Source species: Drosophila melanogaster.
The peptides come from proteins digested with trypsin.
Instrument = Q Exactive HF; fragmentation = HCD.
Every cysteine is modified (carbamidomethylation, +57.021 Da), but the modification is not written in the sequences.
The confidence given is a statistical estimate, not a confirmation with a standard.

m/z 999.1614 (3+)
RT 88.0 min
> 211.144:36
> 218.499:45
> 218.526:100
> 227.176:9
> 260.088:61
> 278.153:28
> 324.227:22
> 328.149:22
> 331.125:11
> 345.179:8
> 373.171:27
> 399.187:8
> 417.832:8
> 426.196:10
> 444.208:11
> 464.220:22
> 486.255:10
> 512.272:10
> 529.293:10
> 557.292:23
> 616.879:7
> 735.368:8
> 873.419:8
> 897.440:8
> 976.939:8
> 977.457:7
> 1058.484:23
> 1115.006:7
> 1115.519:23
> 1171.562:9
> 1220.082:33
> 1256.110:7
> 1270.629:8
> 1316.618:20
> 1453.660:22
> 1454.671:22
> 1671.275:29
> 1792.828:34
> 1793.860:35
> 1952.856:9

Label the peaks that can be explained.
internal PI = 211.144 | internal LL = 227.176 | b3 = 260.088 | y2 = 278.153 | internal PII = 324.227 | a4 = 345.179 | b4 = 373.171 | y4 = 464.220 | b5 = 486.255 | a6 = 529.293 | b6 = 557.292 | y7 = 735.368 | y17++ = 976.939 | y18++ = 1058.484 | y19++ = 1115.006 | y20++ = 1171.562 | y21++ = 1220.082 | y12 = 1316.618 | y13 = 1453.660 | y13 isotope = 1454.671 | y16 = 1792.828 | y17 = 1952.856

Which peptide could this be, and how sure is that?
SGDLLAPIIYCPELHFSEFASAIADMK (prob. 0.99)